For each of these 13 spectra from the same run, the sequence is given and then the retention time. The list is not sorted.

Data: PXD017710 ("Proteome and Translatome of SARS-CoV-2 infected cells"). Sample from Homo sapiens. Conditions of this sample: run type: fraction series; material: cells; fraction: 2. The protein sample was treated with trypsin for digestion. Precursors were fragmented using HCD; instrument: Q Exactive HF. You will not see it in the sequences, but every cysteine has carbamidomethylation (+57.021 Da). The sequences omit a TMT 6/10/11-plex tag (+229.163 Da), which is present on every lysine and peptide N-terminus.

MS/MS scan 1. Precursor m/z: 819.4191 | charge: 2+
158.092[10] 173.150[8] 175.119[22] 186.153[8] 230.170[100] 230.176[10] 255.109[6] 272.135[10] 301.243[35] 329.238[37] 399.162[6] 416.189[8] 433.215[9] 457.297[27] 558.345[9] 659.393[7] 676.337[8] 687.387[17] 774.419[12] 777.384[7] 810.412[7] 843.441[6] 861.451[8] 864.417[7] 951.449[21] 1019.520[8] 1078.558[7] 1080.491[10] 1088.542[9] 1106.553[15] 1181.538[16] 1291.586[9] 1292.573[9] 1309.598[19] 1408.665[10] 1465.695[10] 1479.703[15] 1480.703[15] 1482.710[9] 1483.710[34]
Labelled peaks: 175.119 [y1 +R]; 433.215 [y4 +GSN]; 676.337 [y7 +GSV]; 777.384 [y8 +T]; 864.417 [y9 +S]; 951.449 [y10 +S]; 1080.491 [y11 +E]; 1181.538 [y12 +T]; 1309.598 [y13 +Q]; 329.238 [b1 +V]; 457.297 [b2 +Q]; 558.345 [b3 +T]; 687.387 [b4 +E]; 774.419 [b5 +S]; 861.451 [b6 +S]; 1019.520 [b8 +TG]; 1106.553 [b9 +S]; 158.092 [y1-NH3]; 272.135 [y2-NH3]; 416.189 [y4-NH3]; 1291.586 [y13-H2O]; 1292.573 [y13-NH3]; 843.441 [b6-H2O]; 1088.542 [b9-H2O]; 301.243 [a1]; 659.393 [a4]; 1078.558 [a9]; 810.412 [parent-H2O++]; 230.170 [tag ion]
Suggested sequence: VQTESSTGSVGSNR
Confidence in the match: 99%
RT (min): 14.2

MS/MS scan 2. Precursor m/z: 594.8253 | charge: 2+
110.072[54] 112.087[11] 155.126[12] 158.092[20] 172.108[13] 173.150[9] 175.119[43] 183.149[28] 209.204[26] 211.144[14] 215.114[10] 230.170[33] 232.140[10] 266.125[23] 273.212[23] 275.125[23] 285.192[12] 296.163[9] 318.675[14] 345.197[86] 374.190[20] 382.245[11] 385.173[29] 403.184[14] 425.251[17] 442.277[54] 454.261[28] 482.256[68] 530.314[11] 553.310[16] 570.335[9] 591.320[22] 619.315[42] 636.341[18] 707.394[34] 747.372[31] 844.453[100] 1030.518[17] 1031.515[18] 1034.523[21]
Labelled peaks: 175.119 [y1 +R]; 232.140 [y2 +G]; 442.277 [y4 +PL]; 570.335 [y5 +Q]; 707.394 [y6 +H]; 844.453 [y7 +H]; 345.197 [b1 +D]; 482.256 [b2 +H]; 619.315 [b3 +H]; 747.372 [b4 +Q]; 374.190 [b4++]; 158.092 [y1-NH3]; 215.114 [y2-NH3]; 425.251 [y4-NH3]; 553.310 [y5-NH3]; 454.261 [a2]; 591.320 [a3]; 183.149 [int. PL-CO]; 211.144 [int. PL]; 266.125 [int. HQ]; 275.125 [int. HH]; 403.184 [int. HHQ]; 110.072 [immonium H]; 112.087 [immonium R-NH3]; 230.170 [tag ion]
Suggested sequence: DHHQPLGR
Confidence in the match: 99%
RT (min): 8.3

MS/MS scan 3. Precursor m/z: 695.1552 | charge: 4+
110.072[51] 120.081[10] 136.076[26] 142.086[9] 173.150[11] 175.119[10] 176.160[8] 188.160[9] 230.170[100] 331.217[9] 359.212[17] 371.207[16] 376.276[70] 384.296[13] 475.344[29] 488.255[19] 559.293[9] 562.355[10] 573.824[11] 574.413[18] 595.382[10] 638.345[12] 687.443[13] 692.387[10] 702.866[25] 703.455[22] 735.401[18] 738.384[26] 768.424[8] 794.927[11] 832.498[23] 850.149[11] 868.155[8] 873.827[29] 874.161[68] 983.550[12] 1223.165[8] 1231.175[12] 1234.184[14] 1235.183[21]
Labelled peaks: 376.276 [y1 +K]; 475.344 [y2 +V]; 574.413 [y3 +V]; 703.455 [y4 +E]; 832.498 [y5 +E]; 595.382 [y6++ +K]; 687.443 [y8++ +AI]; 359.212 [b1 +E]; 488.255 [b2 +E]; 559.293 [b3 +A]; 573.824 [b6++ +TKE]; 638.345 [b7++ +E]; 702.866 [b8++ +E]; 738.384 [b9++ +A]; 794.927 [b10++ +I]; 692.387 [b12+++ +KE]; 735.401 [b13+++ +E]; 768.424 [b14+++ +V]; 331.217 [a1]; 230.170 [tag ion]
Suggested sequence: EEATKEEEAIKEEVVK
Confidence in the match: 99%
RT (min): 78.4

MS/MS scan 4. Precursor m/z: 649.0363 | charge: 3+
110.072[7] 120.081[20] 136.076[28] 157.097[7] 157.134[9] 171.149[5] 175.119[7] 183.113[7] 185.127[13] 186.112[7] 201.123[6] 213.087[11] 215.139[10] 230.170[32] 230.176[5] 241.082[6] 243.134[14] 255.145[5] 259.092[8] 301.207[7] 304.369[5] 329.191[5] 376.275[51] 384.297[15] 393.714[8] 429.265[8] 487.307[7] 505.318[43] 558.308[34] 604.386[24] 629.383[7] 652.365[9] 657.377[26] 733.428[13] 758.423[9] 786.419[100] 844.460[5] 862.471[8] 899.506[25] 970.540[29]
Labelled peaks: 376.275 [y1 +K]; 505.318 [y2 +E]; 604.386 [y3 +V]; 733.428 [y4 +E]; 862.471 [y5 +E]; 301.207 [b1 +A]; 429.265 [b2 +Q]; 558.308 [b3 +E]; 657.377 [b4 +V]; 786.419 [b5 +E]; 899.506 [b6 +L]; 970.540 [b7 +A]; 487.307 [y2-H2O]; 844.460 [y5-H2O]; 629.383 [a4]; 758.423 [a5]; 157.134 [int. LA-CO]; 185.127 [int. LA]; 215.139 [int. EL-CO]; 241.082 [int. EE-H2O]; 243.134 [int. EL]; 259.092 [int. EE]; 230.170 [tag ion]
Suggested sequence: AQEVELALEEVEK
Confidence in the match: 99%
RT (min): 118.1

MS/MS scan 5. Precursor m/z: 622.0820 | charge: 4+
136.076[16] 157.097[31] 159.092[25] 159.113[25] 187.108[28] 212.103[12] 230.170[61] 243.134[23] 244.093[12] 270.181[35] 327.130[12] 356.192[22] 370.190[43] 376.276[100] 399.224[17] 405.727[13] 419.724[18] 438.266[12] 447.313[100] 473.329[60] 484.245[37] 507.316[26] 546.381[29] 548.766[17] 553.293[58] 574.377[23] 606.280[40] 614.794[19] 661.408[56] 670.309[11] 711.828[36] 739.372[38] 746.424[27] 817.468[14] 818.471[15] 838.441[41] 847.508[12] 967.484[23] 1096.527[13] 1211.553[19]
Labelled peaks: 376.276 [y1 +K]; 447.313 [y2 +A]; 546.381 [y3 +V]; 661.408 [y4 +D]; 847.508 [y6 +SV]; 438.266 [b2 +AH]; 553.293 [b3 +D]; 739.372 [b4 +W]; 370.190 [b4++]; 838.441 [b5 +V]; 419.724 [b5++]; 967.484 [b6 +E]; 484.245 [b6++]; 1096.527 [b7 +E]; 548.766 [b7++]; 1211.553 [b8 +D]; 606.280 [b8++]; 670.309 [b9++ +Q]; 711.828 [b10-H2O++]; 159.113 [int. VS-CO]; 187.108 [int. VS]; 244.093 [int. DQ]; 159.092 [immonium W]; 230.170 [tag ion]
Suggested sequence: AHDWVEEDQTVVSVDVAK
Confidence in the match: 99%
RT (min): 83.7

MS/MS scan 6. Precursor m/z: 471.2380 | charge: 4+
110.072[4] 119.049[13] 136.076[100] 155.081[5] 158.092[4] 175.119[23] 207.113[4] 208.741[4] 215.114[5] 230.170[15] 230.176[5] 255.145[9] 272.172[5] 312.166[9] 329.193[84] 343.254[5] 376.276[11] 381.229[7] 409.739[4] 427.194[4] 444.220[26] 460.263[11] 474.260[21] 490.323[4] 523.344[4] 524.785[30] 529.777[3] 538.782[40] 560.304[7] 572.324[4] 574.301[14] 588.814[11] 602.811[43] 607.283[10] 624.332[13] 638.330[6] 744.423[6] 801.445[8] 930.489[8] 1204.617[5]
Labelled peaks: 175.119 [y1 +R]; 272.172 [y2 +P]; 329.193 [y3 +G]; 444.220 [y4 +D]; 607.283 [y5 +Y]; 343.254 [b1 +I]; 490.323 [b2 +F]; 381.229 [b4++ +RD]; 409.739 [b5++ +G]; 474.260 [b6++ +E]; 538.782 [b7++ +E]; 574.301 [b8++ +A]; 1204.617 [b9 +G]; 602.811 [b9++]; 638.330 [b10++ +A]; 158.092 [y1-NH3]; 255.145 [y2-NH3]; 312.166 [y3-NH3]; 427.194 [y4-NH3]; 744.423 [b4-NH3]; 801.445 [b5-NH3]; 930.489 [b6-NH3]; 529.777 [b7-H2O++]; 155.081 [int. GP]; 136.076 [immonium Y]; 230.170 [tag ion]
Suggested sequence: IFRDGEEAGAYDGPR
Confidence in the match: 99%
RT (min): 49.0

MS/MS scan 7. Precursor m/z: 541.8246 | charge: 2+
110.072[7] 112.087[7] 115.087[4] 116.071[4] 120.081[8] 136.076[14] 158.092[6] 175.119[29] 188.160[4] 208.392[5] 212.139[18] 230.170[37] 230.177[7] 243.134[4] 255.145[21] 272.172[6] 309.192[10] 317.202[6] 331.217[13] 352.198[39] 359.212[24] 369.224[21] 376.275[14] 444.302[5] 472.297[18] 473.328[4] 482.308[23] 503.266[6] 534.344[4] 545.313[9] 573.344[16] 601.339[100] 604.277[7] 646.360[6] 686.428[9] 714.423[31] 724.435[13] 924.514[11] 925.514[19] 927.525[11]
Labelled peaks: 175.119 [y1 +R]; 272.172 [y2 +P]; 369.224 [y3 +P]; 482.308 [y4 +I]; 724.435 [y6 +LE]; 359.212 [b1 +E]; 472.297 [b2 +L]; 601.339 [b3 +E]; 714.423 [b4 +I]; 158.092 [y1-NH3]; 255.145 [y2-NH3]; 352.198 [y3-NH3]; 331.217 [a1]; 444.302 [a2]; 573.344 [a3]; 686.428 [a4]; 243.134 [int. LE]; 112.087 [immonium R-NH3]; 230.170 [tag ion]
Suggested sequence: ELEIPPR
Confidence in the match: 99%
RT (min): 55.1

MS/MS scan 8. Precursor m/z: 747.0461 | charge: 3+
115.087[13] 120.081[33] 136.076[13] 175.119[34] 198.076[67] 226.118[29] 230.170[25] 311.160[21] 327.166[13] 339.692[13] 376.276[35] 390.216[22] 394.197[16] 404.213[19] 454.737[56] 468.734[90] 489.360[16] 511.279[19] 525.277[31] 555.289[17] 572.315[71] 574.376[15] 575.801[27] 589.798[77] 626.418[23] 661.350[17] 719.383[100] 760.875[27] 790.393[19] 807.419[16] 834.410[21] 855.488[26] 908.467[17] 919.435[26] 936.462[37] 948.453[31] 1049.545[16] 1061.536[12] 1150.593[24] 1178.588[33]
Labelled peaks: 175.119 [y1 +R]; 572.315 [y5]; 719.383 [y6 +F]; 834.410 [y7 +D]; 948.453 [y8 +N]; 1061.536 [y9 +I]; 339.692 [b3++ +RYE]; 807.419 [b4 +E]; 404.213 [b4++]; 936.462 [b5 +E]; 468.734 [b5++]; 1049.545 [b6 +L]; 525.277 [b6++]; 1178.588 [b7 +E]; 589.798 [b7++]; 760.875 [b10++ +IND]; 555.289 [y5-NH3]; 661.350 [b3-NH3]; 790.393 [b4-NH3]; 919.435 [b5-NH3]; 908.467 [a5]; 1150.593 [a7]; 226.118 [int. PQ]; 327.166 [int. PQT]; 120.081 [immonium F]; 136.076 [immonium Y]; 230.170 [tag ion]
Suggested sequence: RYEEELEINDFPQTAR
Confidence in the match: 99%
RT (min): 70.5

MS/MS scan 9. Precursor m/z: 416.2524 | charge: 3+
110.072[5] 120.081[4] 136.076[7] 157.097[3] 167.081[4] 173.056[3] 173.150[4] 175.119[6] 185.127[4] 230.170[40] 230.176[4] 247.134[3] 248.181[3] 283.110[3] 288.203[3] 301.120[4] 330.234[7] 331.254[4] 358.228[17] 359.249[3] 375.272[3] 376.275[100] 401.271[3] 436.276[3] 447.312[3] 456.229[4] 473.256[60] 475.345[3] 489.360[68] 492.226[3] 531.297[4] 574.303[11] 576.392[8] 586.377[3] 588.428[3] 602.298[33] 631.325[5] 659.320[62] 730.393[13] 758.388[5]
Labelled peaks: 376.275 [y1 +K]; 489.360 [y2 +L]; 588.428 [y3 +V]; 358.228 [b1 +Q]; 473.256 [b2 +D]; 602.298 [b3 +E]; 659.320 [b4 +G]; 758.388 [b5 +V]; 359.249 [y1-NH3]; 456.229 [b2-NH3]; 330.234 [a1]; 574.303 [a3]; 631.325 [a4]; 730.393 [a5]; 157.097 [int. GV]; 230.170 [tag ion]
Suggested sequence: QDEGVLK
Confidence in the match: 99%
RT (min): 35.3

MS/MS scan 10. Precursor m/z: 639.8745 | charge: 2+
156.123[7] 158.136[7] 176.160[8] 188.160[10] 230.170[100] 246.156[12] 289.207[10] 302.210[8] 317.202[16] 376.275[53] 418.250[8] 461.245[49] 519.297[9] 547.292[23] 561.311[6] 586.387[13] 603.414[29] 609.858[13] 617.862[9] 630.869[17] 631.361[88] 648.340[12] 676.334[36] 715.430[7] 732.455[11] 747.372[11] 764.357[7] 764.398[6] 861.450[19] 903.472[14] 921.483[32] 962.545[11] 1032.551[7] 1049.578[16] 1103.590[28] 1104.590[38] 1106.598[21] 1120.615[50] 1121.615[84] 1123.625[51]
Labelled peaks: 376.275 [y1 +K]; 603.414 [y3 +AR]; 732.455 [y4 +E]; 962.545 [y6 +TE]; 317.202 [b1 +S]; 418.250 [b2 +T]; 547.292 [b3 +E]; 676.334 [b4 +E]; 747.372 [b5 +A]; 903.472 [b6 +R]; 586.387 [y3-NH3]; 715.430 [y4-NH3]; 289.207 [a1]; 519.297 [a3]; 648.340 [a4]; 630.869 [parent-H2O++]; 631.361 [parent-NH3++]; 230.170 [tag ion]
Suggested sequence: STEEARK
Confidence in the match: 99%
RT (min): 10.0

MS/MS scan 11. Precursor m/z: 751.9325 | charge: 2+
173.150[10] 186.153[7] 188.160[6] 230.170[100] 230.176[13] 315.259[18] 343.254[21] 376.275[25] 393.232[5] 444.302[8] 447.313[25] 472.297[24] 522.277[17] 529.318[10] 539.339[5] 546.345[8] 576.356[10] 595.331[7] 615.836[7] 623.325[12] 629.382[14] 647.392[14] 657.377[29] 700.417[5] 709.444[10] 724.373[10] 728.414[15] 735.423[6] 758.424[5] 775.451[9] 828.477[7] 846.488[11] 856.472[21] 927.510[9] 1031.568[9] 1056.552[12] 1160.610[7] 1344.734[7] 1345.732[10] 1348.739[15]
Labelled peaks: 376.275 [y1 +K]; 447.313 [y2 +A]; 576.356 [y3 +E]; 647.392 [y4 +A]; 775.451 [y5 +Q]; 846.488 [y6 +A]; 1031.568 [y8 +GQ]; 1160.610 [y9 +E]; 343.254 [b1 +L]; 472.297 [b2 +E]; 529.318 [b3 +G]; 657.377 [b4 +Q]; 728.414 [b5 +A]; 856.472 [b6 +Q]; 927.510 [b7 +A]; 1056.552 [b8 +E]; 629.382 [y4-H2O]; 758.424 [y5-NH3]; 828.477 [y6-H2O]; 315.259 [a1]; 444.302 [a2]; 700.417 [a5]; 230.170 [tag ion]
Suggested sequence: LEGQAQAEAK
Confidence in the match: 99%
RT (min): 31.8

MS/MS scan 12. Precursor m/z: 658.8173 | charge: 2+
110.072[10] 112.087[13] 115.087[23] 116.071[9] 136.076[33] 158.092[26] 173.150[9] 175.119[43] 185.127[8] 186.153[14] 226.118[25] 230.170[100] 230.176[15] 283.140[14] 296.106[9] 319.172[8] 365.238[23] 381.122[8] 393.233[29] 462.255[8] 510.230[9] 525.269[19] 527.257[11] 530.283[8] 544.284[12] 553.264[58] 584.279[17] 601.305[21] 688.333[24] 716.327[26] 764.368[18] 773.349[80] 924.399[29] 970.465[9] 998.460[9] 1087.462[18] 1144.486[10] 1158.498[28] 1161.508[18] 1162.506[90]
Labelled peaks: 175.119 [y1 +R]; 319.172 [y3 +GS]; 544.284 [y5 +PQ]; 601.305 [y6 +G]; 764.368 [y7 +Y]; 924.399 [y8 +C]; 393.233 [b1 +Y]; 553.264 [b2 +C]; 716.327 [b3 +Y]; 773.349 [b4 +G]; 998.460 [b6 +PQ]; 158.092 [y1-NH3]; 527.257 [y5-NH3]; 584.279 [y6-NH3]; 365.238 [a1]; 525.269 [a2]; 688.333 [a3]; 970.465 [a6]; 226.118 [int. PQ]; 283.140 [int. GPQ]; 381.122 [int. CYG]; 112.087 [immonium R-NH3]; 136.076 [immonium Y]; 230.170 [tag ion]
Suggested sequence: YCYGPQGSR
Confidence in the match: 99%
RT (min): 20.7

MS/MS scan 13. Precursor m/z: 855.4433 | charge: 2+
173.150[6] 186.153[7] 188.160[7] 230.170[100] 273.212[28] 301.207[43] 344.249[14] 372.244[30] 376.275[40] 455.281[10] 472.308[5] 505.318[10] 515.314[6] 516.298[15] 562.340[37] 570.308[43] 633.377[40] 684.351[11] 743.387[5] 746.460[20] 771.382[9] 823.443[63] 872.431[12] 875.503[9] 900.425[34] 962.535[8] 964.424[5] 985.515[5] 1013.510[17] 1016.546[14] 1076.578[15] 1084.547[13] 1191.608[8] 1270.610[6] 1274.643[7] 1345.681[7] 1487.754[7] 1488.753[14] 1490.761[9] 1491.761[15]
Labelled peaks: 376.275 [y1 +K]; 505.318 [y2 +E]; 562.340 [y3 +G]; 633.377 [y4 +A]; 746.460 [y5 +I]; 875.503 [y6 +E]; 962.535 [y7 +S]; 1076.578 [y8 +N]; 1191.608 [y9 +D]; 301.207 [b1 +A]; 372.244 [b2 +A]; 964.424 [b7]; 1274.643 [y10-CH4SO]; 1345.681 [y11-CH4SO]; 455.281 [b3-CH4SO]; 570.308 [b4-CH4SO]; 684.351 [b5-CH4SO]; 771.382 [b6-CH4SO]; 900.425 [b7-CH4SO]; 1013.510 [b8-CH4SO]; 1084.547 [b9-CH4SO]; 1270.610 [b11-CH4SO]; 273.212 [a1]; 344.249 [a2]; 823.443 [parent-CH4SO++]; 230.170 [tag ion]
Suggested sequence: AAM(ox)DNSEIAGEK
Confidence in the match: 99%
RT (min): 28.8